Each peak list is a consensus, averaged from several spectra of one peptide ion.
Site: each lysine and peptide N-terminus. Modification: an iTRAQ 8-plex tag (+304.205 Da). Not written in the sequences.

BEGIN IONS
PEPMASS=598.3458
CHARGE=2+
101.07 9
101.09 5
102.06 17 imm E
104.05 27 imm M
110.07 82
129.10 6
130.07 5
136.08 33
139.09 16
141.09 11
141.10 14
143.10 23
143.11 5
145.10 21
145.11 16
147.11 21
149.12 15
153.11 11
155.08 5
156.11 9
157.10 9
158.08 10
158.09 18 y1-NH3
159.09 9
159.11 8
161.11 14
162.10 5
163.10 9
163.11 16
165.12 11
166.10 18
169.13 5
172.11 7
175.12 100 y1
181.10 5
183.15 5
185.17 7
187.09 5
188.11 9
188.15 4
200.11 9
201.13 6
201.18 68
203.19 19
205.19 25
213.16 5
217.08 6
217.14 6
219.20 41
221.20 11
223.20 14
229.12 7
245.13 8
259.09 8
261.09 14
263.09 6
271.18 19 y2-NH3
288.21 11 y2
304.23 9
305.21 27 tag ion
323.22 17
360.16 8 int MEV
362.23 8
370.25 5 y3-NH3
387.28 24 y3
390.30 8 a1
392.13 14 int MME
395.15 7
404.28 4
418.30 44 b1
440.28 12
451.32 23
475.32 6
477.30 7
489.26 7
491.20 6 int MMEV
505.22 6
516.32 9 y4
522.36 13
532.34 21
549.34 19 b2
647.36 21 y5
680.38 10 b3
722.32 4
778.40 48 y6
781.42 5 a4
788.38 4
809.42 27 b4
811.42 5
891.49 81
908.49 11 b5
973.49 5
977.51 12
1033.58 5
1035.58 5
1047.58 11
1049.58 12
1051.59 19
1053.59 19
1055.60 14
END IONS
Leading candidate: IMMEVIR (secure)
Modifications: only the fixed ones | Chemical formula: C45[13C]7H94N13[15N]O13S2 | Monoisotopic mass: 1194.6771 Da | Organism: Escherichia coli

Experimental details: The sample is from Escherichia coli. Precursor fragmentation: HCD.